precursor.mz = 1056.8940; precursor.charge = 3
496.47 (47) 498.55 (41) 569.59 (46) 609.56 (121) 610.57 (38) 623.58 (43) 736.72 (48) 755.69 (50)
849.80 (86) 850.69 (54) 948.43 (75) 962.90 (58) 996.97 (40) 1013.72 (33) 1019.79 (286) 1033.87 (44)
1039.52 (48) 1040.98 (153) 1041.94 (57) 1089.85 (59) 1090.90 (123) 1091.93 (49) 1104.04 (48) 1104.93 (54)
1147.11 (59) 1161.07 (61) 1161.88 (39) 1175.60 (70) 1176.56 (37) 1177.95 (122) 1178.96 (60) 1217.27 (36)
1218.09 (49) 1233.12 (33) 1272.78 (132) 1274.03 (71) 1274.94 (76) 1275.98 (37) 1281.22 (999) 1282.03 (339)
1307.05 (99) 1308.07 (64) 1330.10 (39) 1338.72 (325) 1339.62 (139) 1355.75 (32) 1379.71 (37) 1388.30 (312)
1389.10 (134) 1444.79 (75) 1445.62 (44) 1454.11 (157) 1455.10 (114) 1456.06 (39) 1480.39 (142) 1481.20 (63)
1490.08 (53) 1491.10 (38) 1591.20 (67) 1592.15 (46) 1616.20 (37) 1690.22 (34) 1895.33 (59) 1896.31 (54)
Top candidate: IPAIVDPNGPDGKPMNVFESGAILLYLAEK (highly likely)
Mass error: +0.8 ppm
Intensity explained: 31%
Cleavages seen: 12 of 29
Precursor neutral mass: 3167.660 Da
Residues whose order the peaks leave open: I1-D6, P7-N8, G9-D11, G12-K13, P14-V17, Y26-K30
Labelled peaks: y13 1454.11, y19++ 1040.98, y10 1090.90, y11 1177.95, b6 609.56, y13 isotope 1455.10, y12 1307.05, y7 or b17-H2O++ 849.80, b13 1274.94, y17++ 948.43, b25++ 1274.03, y22++ 1175.60, y12 isotope 1308.07, y11 isotope 1178.96, y17 1895.33, y8 962.90, y17 isotope 1896.31, y10 isotope 1091.93, y6 736.72, y9 1033.87, y5 623.58, b19++ 996.97, b6 isotope 610.57, b13 isotope 1275.98, b24++ 1217.27

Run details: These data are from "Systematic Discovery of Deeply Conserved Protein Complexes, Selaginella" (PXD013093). The sample analysed here came from Selaginella moellendorffii. The sample: run type: fraction series; material: green tissue; extract: native protein extract, size exclusion chromatography; fraction: SEC fraction 23. Digested with trypsin. Instrument: Orbitrap Fusion Lumos. Expect fragment mass errors of up to 0.5 m/z.